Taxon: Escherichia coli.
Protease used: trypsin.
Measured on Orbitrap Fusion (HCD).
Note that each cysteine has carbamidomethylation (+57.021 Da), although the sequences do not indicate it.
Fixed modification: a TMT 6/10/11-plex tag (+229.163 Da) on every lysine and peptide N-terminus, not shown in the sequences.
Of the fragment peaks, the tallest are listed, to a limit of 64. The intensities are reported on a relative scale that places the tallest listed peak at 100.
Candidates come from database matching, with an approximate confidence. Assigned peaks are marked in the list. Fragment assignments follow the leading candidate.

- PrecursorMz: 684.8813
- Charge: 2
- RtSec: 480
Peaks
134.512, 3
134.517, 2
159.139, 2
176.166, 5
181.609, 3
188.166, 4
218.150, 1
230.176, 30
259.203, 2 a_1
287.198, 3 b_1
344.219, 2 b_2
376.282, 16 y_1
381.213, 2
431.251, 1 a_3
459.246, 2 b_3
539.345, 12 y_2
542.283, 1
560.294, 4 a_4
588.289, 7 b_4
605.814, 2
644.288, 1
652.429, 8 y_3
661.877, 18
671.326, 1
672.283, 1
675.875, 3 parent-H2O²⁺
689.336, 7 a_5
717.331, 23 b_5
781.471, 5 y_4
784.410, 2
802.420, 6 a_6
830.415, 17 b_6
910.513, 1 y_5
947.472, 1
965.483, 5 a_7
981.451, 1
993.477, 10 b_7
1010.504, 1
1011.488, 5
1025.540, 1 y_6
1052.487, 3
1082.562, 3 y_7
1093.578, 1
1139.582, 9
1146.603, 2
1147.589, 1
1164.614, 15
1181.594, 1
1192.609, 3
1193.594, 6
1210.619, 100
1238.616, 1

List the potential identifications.
GGS(fo)EELYK 0.90

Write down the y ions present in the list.
y1, y2, y3, y4, y5, y6 and y7.

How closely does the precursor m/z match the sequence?
Computed m/z 684.8742, giving +10.4 ppm error.